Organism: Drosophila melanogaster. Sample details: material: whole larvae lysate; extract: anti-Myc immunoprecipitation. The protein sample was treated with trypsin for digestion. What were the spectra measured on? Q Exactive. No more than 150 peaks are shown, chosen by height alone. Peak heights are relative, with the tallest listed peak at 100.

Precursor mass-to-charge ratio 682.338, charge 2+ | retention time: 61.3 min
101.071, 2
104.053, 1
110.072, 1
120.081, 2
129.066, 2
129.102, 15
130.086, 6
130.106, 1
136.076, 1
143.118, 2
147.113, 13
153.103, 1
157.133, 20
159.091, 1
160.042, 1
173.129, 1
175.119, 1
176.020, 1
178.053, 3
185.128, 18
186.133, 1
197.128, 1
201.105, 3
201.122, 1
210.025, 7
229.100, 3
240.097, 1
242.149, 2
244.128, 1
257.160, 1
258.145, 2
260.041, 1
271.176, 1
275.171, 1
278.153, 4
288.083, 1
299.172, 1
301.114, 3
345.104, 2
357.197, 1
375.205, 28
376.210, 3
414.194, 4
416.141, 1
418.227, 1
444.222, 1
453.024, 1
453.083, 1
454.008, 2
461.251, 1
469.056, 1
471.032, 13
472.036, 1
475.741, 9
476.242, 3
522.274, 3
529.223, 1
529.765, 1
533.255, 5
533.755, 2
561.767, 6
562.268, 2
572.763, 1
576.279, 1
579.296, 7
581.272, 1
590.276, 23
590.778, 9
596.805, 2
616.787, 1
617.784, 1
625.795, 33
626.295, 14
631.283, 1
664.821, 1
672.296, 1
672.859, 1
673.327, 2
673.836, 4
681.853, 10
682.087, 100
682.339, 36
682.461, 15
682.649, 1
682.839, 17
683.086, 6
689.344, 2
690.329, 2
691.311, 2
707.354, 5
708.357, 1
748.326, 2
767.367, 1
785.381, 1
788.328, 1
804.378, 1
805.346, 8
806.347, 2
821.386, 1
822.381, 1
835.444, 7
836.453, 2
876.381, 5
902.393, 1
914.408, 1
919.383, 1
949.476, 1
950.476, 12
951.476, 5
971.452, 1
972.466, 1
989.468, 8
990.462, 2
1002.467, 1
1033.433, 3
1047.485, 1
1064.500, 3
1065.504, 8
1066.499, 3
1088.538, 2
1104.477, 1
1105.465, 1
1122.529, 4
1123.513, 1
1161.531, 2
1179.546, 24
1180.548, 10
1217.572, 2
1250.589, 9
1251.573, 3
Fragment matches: y1 (147.113) | y2 (278.153) | y3 (375.205) | y4 (522.274) | y5 (579.296) | y6 (707.354) | y7 (835.444) | y7 2+ (418.227) | y8 (950.476) | y8 2+ (475.741) | y9 (1065.504) | y9 2+ (533.255) | y10 (1122.529) | y10 2+ (561.767) | y11 (1179.546) | y11 2+ (590.276) | y12 (1250.589) | y12 2+ (625.795) | b2 (185.128) | b3 (242.149) | b4 (299.172) | b5 (414.194) | b6 (529.223) | b8 (785.381) | b10 (989.468) | b12 (1217.572) | y1-H2O (129.102) | y1-NH3 (130.086) | y3-H2O (357.197) | y6-NH3 (690.329) | y9-H2O (1047.485) | y11-H2O (1161.531) | y11-H2O 2+ (581.272) | y12-H2O 2+ (616.787) | b8-H2O (767.367) | b10-H2O (971.452) | a2 (157.133) | a4 (271.176) | p-H2O 2+ (673.327) | p 2+ (682.339) | int. AG (129.066) | int. PM-CO (201.105) | int. PM (229.100) | int. DK (244.128) | int. KQ (257.160) | int. GN[Deamidated]D (288.083) | int. AGGN[Deamidated] (301.114) | int. GGN[Deamidated]D (345.104) | int. KQGF (461.251) | immonium Q (101.071) | immonium M (104.053) | immonium F (120.081) | y1-H2O isotope (130.106) | b2 isotope (186.133) | y3 isotope (376.210) | y8 2+ isotope (476.242) | y9 2+ isotope (533.755) | y10 2+ isotope (562.268) | y11 2+ isotope (590.778) | y12 2+ isotope (626.295) | p 2+ isotope (682.839) | y6 isotope (708.357) | y7 isotope (836.453) | y8 isotope (951.476) | b10 isotope (990.462) | y9 isotope (1066.499) | y11 isotope (1180.548)
What it could be:
1) IAGGN[Deamidated]DKQGFPMK - 0.99
Modified residues: deamidation on N5 | Cleavages seen: 12 of 12 | Measured neutral mass: 1362.661 Da | Order taken from the database: none